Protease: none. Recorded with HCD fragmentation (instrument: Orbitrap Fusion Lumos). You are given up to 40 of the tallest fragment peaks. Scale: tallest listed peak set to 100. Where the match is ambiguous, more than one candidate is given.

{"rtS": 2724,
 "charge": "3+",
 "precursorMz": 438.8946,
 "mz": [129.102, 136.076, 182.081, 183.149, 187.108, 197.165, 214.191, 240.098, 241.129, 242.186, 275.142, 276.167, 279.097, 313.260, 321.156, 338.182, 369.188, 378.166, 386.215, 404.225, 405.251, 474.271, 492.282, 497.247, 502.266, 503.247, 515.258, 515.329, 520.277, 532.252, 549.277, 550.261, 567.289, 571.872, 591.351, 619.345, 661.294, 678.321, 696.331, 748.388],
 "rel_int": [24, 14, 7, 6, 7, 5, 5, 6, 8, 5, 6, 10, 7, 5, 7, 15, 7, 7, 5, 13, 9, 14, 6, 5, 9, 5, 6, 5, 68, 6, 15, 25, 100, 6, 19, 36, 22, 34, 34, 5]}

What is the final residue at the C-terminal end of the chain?
Tyrosine (Y)

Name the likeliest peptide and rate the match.
KIYDVEQTRY [confident, 99%]

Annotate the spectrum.
Y immonium 136.08 | y(1)+ 182.08 | a(2)+ 214.19 | b(2)+ 242.19 | y(4)-H2O++ 275.14 | int(YD) 279.10 | y(2)-NH3+ 321.16 | y(2)+ 338.18 | int(YDV) 378.17 | int(QTR) 386.22 | b(3)+ 405.25 | a(4)+ 492.28 | b(4)-H2O+ 502.27 | b(4)-NH3+ 503.25 | int(EQTR) 515.26 | b(4)+ 520.28 | y(4)-H2O+ 549.28 | y(4)-NH3+ 550.26 | y(4)+ 567.29 | a(5)+ 591.35 | b(5)+ 619.35 | y(5)-H2O+ 678.32 | y(5)+ 696.33 | b(6)+ 748.39

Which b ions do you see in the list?
b2, b3, b4, b5 and b6.

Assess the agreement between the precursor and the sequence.
Calculation gives m/z 438.8945, hence an error of +0.3 ppm.

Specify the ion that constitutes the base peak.
Ion y(4)+ is the peak at m/z 567.289: the last 4 residues (QTRY), charge 1+.